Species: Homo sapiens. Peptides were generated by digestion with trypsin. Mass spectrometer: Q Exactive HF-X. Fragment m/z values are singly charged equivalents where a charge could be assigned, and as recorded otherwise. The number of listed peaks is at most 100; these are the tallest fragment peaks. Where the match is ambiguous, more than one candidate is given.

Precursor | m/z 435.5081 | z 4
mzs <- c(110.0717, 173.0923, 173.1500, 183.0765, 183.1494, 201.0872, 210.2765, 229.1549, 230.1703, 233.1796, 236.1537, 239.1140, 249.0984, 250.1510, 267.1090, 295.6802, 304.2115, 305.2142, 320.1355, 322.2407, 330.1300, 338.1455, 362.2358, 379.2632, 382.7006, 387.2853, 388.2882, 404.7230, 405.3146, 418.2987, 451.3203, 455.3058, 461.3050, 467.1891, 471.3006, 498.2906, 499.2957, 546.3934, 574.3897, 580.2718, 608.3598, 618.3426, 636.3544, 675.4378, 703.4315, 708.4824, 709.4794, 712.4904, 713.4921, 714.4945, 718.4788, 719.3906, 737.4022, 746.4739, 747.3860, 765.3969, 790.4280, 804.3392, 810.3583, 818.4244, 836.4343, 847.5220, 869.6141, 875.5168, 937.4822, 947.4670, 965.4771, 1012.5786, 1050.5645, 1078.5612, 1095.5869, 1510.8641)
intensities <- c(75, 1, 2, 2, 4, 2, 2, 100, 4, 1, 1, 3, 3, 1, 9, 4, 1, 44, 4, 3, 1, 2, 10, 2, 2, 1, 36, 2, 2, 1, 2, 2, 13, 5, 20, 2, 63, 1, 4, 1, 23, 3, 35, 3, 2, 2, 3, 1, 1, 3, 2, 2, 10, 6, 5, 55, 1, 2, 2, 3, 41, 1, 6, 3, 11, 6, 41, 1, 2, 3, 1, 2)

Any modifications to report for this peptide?
Yes: a TMTpro tag on the N-terminus and a TMTpro tag on K8.

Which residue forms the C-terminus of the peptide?
Leucine or isoleucine, L/I.

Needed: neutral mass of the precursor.
1738.003 Da, which is the difference m/z − 1.00728 multiplied by 4.

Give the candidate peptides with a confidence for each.
[+304.2071]-GHHEAEIK[+304.2071]PL 98%

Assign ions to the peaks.
229.1549 (y2), 362.2358 (b1), 499.2957 (b2), 250.1510 (b2^2+), 636.3544 (b3), 765.3969 (b4), 836.4343 (b5), 965.4771 (b6), 1078.5612 (b7), 1510.8641 (b8), 379.2632 (y4-NH3^2+), 618.3426 (b3-H2O), 747.3860 (b4-H2O), 818.4244 (b5-H2O), 947.4670 (b6-H2O), 471.3006 (a2), 608.3598 (a3), 737.4022 (a4), 937.4822 (a6), 1050.5645 (a7), 173.0923 (int EA-CO), 183.0765 (int EA-H2O), 201.0872 (int EA), 239.1140 (int HE-CO), 249.0984 (int HE-H2O), 267.1090 (int HE), 320.1355 (int HEA-H2O), 330.1300 (int EAE), 338.1455 (int HEA), 467.1891 (int HEAE), 546.3934 (int IK[+304.2071]), 675.4378 (int EIK[+304.2071]), 746.4739 (int AEIK[+304.2071]), 110.0717 (Imm-H), 305.2142 (whole tag)